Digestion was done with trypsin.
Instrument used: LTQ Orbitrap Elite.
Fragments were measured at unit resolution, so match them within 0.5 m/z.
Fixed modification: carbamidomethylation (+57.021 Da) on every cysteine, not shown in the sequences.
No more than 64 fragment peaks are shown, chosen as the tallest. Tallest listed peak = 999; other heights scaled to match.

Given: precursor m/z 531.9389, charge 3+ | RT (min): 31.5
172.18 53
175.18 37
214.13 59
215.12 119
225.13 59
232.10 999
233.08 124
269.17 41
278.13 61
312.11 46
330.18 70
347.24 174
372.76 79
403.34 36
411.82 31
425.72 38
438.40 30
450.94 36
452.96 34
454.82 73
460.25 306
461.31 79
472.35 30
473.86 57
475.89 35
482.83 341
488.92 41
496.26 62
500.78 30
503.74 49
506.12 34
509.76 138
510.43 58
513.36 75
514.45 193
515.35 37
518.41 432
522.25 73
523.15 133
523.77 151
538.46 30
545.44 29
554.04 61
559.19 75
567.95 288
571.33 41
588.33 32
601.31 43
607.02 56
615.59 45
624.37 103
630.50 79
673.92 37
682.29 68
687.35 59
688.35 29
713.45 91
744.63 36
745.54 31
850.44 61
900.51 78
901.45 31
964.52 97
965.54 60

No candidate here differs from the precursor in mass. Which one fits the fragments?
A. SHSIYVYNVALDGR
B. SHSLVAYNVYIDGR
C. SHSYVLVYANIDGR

Candidate A.

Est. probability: 98%
What each peak is: y1+ = 175.18; y2-NH3+ = 215.12; b2+ = 225.13; y2+ = 232.10; b3+ = 312.11; y3+ = 347.24; y7++ = 372.76; y4+ = 460.25; y4+ isotope = 461.31; b8++ = 482.83; y5-H2O+ = 513.36; y5-NH3+ = 514.45; y5-NH3+ isotope = 515.35; b10++ = 567.95; b5+ = 588.33; b11++ = 624.37; y6+ = 630.50; b6+ = 687.35; b6+ isotope = 688.35; b7+ = 850.44; b8+ = 964.52; b8+ isotope = 965.54